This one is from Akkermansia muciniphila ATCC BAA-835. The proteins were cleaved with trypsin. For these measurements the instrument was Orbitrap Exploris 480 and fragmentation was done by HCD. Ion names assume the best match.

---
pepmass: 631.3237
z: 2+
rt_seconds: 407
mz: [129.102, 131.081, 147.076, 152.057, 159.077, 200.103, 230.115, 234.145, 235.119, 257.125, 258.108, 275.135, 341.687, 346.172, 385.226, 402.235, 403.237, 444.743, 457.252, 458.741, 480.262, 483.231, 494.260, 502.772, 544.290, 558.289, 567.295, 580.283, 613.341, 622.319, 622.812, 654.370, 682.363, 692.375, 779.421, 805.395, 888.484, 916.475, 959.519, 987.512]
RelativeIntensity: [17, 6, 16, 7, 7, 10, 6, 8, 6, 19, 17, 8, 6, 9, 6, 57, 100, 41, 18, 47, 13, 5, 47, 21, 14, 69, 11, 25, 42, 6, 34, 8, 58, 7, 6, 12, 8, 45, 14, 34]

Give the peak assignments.
y1 +Q 147.076 | y2 +Q 275.135 | y3 +A 346.172 | y4 +H 483.231 | y5 +P 580.283 | y7 +PQ 805.395 | b2 +SA 159.077 | b3 +A 230.115 | b5 +AR 457.252 | b7 +PQ 682.363 | b7++ 341.687 | b8 +P 779.421 | b9 +H 916.475 | b9++ 458.741 | b10 +A 987.512 | b10++ 494.260 | b11++ +Q 558.289 | y2-H2O 257.125 | y2-NH3 258.108 | a2 131.081 | a7 654.370 | a9 888.484 | a10 959.519 | precursor-H2O++ 622.319 | precursor-NH3++ 622.812 | AQ internal 200.103 | PH internal 235.119

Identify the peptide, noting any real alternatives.
SAAARPQPHAQQ, very strong

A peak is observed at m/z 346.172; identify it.
m/z 346.172 is identified as y3, representing the last 3 residues (AQQ), charge 1+.